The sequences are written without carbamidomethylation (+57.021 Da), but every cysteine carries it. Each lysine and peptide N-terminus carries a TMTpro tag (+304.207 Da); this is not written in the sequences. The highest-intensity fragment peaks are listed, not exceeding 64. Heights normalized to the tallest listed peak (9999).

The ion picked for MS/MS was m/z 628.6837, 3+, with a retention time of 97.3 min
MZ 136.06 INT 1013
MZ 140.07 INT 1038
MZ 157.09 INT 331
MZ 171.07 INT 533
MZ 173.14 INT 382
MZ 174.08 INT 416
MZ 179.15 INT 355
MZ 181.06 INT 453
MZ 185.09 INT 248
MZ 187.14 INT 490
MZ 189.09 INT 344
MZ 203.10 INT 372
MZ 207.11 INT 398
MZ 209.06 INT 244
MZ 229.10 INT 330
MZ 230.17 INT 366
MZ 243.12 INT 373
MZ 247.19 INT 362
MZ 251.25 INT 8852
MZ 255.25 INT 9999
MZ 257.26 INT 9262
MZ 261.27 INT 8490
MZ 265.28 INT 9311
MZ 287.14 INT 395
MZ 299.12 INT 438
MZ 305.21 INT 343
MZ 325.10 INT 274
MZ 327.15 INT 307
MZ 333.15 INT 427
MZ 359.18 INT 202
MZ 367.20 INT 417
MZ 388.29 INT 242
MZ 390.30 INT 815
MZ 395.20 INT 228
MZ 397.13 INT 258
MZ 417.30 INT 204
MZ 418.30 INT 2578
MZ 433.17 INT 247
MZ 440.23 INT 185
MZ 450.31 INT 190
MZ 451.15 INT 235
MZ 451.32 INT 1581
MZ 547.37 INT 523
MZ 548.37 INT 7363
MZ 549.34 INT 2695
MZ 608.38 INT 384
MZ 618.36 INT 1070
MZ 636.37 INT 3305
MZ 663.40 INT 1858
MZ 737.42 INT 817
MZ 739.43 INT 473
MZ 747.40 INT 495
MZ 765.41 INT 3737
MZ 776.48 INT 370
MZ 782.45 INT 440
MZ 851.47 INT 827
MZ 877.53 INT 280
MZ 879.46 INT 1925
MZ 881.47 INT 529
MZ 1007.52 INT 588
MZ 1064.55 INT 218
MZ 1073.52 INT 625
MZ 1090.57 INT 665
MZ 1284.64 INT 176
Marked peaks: y(2) (548.37); b(4) (765.41); b(3) (636.37); b(2) (549.34); b(1) (418.30); b(5) (879.46); y(3) (663.40); y(1) (451.32); b(3)-H2O (618.36); a(4) (737.42); a(1) (390.30); b(6) (1007.52); b(4)-H2O (747.40); a(3) (608.38); y(4) (776.48); cleaved tag (305.21); y(5) (877.53)
ID: LMSENQTIDPK
How sure: 0.99
Mods: only the fixed ones
Molecular formula: C69[13C]14H140N16[15N]4O26S
Calculated mass: 1883.0319 Da
Precursor error: -1.4 ppm
Share of listed intensity explained: 33%
Cleavages seen: 10 of 10
Source protein: Leucine-rich PPR motif-containing protein, mitochondrial (Lrpprc, G3GV47)
Protein positions: 1202-1212
Residues the ladder does not order: none

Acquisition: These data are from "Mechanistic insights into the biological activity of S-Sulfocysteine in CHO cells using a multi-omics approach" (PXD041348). Source organism: Cricetulus griseus. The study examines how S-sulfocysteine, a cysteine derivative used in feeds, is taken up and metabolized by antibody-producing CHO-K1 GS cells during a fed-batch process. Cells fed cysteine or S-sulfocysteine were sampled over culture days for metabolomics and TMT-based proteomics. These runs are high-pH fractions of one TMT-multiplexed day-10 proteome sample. Conditions of this sample: run type: fraction series; strain: CHO-K1 GS; material: cells; extract: tryptic peptides, high pH reversed-phase fraction; fraction: fraction 2. Enzyme used for proteolysis: trypsin. The data come from timsTOF Pro.